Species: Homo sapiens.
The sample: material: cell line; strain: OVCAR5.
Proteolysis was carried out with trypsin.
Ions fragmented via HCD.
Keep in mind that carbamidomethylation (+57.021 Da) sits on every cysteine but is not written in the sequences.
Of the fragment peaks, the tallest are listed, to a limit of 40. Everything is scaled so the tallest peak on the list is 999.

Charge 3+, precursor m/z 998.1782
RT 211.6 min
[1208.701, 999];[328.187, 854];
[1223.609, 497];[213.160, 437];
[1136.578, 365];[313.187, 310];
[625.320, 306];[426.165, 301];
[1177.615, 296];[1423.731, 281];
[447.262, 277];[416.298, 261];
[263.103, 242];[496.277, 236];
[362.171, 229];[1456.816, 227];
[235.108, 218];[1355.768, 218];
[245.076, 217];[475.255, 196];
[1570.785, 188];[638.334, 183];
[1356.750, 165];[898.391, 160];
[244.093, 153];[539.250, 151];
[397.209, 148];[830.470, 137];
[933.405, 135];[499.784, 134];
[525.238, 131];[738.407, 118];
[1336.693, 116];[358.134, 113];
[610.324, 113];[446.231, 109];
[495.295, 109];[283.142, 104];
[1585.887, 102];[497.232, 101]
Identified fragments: 1208.701 = y11 | 328.187 = b3 | 213.160 = b2 | 426.165 = int. DFY | 447.262 = a4 | 416.298 = y3 | 362.171 = int. VDF | 1456.816 = y13 | 1355.768 = y12 | 475.255 = b4 | 830.470 = y7 | 499.784 = y9^2 | 525.238 = int. VDFY
Suggested sequence: IVDFYPEDNNSLQTFPIPAAEVDRLK picked at isotope +1
Match confidence: fairly high, 90%
Other candidates: none
Mods: none | Formula: C136H207N33O43 | Bond coverage: 9 of 25 | Source protein: Nuclear receptor 2C2-associated protein (NR2C2AP, Q86WQ0) | Residues: 89-114 | Protein's organism: Homo sapiens | Precursor neutral mass: 2991.513 Da (M+1 peak) | Stretches of unproven order: I1-V2, Y5-Q13, P16-I17, P18-A19, A20-D23, R24-K26